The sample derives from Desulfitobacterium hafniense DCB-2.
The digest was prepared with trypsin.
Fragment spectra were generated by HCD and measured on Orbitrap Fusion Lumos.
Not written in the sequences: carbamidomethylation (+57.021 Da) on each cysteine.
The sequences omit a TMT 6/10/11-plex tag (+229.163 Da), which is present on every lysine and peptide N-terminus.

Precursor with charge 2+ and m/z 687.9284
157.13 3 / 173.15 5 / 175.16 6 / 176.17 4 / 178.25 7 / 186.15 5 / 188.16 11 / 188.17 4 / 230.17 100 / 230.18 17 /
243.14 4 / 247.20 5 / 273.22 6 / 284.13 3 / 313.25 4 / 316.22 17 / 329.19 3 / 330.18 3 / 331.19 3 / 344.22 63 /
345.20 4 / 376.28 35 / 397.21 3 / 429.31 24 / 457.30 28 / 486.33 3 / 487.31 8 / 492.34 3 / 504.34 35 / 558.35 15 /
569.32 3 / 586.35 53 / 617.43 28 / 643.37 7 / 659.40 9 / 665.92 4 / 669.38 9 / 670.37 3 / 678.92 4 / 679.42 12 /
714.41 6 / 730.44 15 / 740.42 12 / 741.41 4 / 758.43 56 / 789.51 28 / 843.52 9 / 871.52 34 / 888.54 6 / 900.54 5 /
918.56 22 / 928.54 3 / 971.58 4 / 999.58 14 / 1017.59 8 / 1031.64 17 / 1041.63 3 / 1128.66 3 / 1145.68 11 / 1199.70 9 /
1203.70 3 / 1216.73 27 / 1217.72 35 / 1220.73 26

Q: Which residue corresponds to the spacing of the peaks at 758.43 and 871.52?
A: The difference is 113.09, which corresponds to leucine or isoleucine (L/I), residue mass 113.08.

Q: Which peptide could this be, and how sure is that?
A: NLETALQK [confident]

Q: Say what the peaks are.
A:
| m/z | ion |
|---|---|
| 376.28 | y1 |
| 504.34 | y2 |
| 617.43 | y3 |
| 789.51 | y5 |
| 918.56 | y6 |
| 1031.64 | y7 |
| 344.22 | b1 |
| 457.30 | b2 |
| 586.35 | b3 |
| 758.43 | b5 |
| 871.52 | b6 |
| 999.58 | b7 |
| 486.33 | y2-H2O |
| 487.31 | y2-NH3 |
| 900.54 | y6-H2O |
| 569.32 | b3-NH3 |
| 669.38 | b4-H2O |
| 670.37 | b4-NH3 |
| 740.42 | b5-H2O |
| 741.41 | b5-NH3 |
| 316.22 | a1 |
| 429.31 | a2 |
| 558.35 | a3 |
| 730.44 | a5 |
| 843.52 | a6 |
| 971.58 | a7 |
| 678.92 | precursor-H2O++ |
| 679.42 | precursor-NH3++ |
| 243.14 | internal LE |
| 230.17 | intact tag |